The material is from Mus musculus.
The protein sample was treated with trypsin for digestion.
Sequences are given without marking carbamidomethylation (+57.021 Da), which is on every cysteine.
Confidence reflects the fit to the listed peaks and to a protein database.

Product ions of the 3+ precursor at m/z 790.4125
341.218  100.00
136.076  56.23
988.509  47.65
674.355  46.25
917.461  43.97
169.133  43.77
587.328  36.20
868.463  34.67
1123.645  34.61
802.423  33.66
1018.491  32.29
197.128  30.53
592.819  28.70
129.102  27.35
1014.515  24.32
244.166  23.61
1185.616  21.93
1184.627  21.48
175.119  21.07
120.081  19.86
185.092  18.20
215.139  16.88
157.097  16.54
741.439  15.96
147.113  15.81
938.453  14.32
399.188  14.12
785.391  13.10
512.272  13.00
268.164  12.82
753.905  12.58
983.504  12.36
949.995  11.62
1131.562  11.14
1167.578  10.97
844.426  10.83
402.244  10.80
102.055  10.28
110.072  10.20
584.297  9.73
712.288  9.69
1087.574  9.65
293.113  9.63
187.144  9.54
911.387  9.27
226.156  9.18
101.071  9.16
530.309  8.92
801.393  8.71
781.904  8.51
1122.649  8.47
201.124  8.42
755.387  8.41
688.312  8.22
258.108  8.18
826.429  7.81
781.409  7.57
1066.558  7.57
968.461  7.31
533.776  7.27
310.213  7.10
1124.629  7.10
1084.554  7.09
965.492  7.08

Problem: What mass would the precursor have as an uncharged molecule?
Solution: 2368.216 Da = 3 × (m/z − 1.00728).

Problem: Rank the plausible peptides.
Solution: SPVDLKDLDTTPVAN[Deamidated]GFASVPPK (0.90)

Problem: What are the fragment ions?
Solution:
imm(F): 120.081
y1-H2O: 129.102
y1: 147.113
a2: 157.097
internal PV-CO: 169.133
b2: 185.092
internal PV: 197.128
y2-H2O: 226.156
y2: 244.166
internal PVA: 268.164
y3: 341.218
b4: 399.188
b5: 512.272
b10-H2O^2+: 533.776
b11-H2O^2+: 584.297
y12^2+: 592.819
b7: 755.387
y9: 917.461
b9: 983.504
y10: 988.509
b10: 1084.554
y11: 1087.574
b11-H2O: 1167.578
y12: 1184.627